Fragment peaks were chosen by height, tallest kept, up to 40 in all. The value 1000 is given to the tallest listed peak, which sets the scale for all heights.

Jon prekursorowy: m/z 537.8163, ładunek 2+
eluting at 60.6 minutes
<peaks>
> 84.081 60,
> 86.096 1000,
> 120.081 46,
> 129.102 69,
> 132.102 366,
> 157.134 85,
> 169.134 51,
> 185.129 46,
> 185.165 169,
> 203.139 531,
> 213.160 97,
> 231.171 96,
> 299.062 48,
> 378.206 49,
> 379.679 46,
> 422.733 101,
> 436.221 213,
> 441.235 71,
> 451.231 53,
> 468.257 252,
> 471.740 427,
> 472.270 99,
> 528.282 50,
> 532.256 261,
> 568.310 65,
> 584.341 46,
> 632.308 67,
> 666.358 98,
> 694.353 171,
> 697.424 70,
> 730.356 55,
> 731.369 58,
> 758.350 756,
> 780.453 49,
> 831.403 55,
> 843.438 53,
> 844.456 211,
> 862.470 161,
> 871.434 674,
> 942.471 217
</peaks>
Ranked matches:
#1 VLDKQIM[Oxidation]VL - 0.99
Mods: oxidation on M7
Chemical formula: C48H87N11O14S
Calculated mass: 1073.6155 Da
Precursor error: +2.4 ppm
Share of listed intensity explained: 36%
Backbone bonds with an ion: 5 of 8
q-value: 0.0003
Source protein: Kelch-like protein 15 (KLHL15, Q96M94)
Organism: Homo sapiens
Measured neutral mass: 1073.618 Da
Interpreted peaks: 84.081 imm K-NH3, 86.096 imm L/I, 132.102 y1, 185.165 a2, 213.160 b2, 231.171 y2, 378.206 y3, 422.733 b7^2, 472.270 b8^2, 584.341 b5, 697.424 b6, 844.456 b7, 862.470 y7
Likely co-fragmented peptide: RIM[Oxidation]DPEIAL (2+, m/z 537.29): 203.139 y2, 532.256 b4, 758.350 b6, 871.434 b7, 942.471 b8

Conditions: Sample source (organism): Homo sapiens. Sample conditions: run type: fraction series; strain: SK-N-MC expressing HLA-A*02:01; material: cells; health: Ewing sarcoma; treatment: interferon gamma; dose: 100 IU/mL; time: 24 h; extract: HLA class I peptides (bb7.2 immunoprecipitation); fraction: 4. Proteolytic digestion was not part of the sample preparation. Spectra were acquired by HCD fragmentation; the instrument was Orbitrap Fusion.